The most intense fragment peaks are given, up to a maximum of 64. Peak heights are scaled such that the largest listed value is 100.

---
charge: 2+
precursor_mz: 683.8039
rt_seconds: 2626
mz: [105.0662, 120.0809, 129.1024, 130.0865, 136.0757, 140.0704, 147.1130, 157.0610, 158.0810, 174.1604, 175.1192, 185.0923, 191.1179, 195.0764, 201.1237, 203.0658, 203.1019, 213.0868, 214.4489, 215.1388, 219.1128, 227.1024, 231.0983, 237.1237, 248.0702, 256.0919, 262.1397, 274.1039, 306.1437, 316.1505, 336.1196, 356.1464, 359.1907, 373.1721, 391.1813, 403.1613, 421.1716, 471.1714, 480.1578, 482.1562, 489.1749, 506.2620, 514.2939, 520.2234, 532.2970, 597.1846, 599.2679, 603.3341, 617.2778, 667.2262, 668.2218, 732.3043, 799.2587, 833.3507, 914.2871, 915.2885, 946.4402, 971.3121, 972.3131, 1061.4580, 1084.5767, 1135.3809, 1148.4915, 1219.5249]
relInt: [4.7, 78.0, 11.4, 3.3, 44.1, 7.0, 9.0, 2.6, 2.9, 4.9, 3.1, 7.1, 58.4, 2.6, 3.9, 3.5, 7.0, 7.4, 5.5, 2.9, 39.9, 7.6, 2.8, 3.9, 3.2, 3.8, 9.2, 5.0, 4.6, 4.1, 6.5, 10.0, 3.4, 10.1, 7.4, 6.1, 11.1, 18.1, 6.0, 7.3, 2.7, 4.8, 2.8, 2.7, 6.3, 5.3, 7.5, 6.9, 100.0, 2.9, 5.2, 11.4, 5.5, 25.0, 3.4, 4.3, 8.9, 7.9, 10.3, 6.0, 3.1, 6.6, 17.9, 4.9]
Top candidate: FASDITDPEEDK (very high, 99%)
Precursor error: -0.3 ppm; Share of listed intensity explained: 72%; Backbone bonds with an ion: 11 of 11; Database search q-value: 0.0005; Protein: S-arrestin (Sag, P20443); Taxon: Mus musculus; Measured neutral mass: 1365.593 Da
Peak annotations: 147.1130: y1 +K | 262.1397: y2 +D | 391.1813: y3 +E | 520.2234: y4 +E | 617.2778: y5 +P | 732.3043: y6 +D | 833.3507: y7 +T | 946.4402: y8 +I | 1061.4580: y9 +D | 1148.4915: y10 +S | 1219.5249: y11 +A | 219.1128: b2 +FA | 306.1437: b3 +S | 421.1716: b4 +D | 129.1024: y1-H2O | 130.0865: y1-NH3 | 373.1721: y3-H2O | 599.2679: y5-H2O | 403.1613: b4-H2O | 191.1179: a2 | 185.0923: int. DP-CO | 203.0658: int. SD | 213.0868: int. DP | 215.1388: int. IT | 227.1024: int. PE | 256.0919: int. ASD-H2O | 274.1039: int. ASD | 316.1505: int. SDI | 356.1464: int. PEE | 471.1714: int. DPEE | 120.0809: imm. F

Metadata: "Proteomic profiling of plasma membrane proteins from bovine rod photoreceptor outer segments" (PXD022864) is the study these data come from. The study's record names Bos taurus and Mus musculus. Sample conditions: material: retina serial section; section number: 3. The sample was digested using trypsin. Run on Q Exactive HF, fragmented with HCD.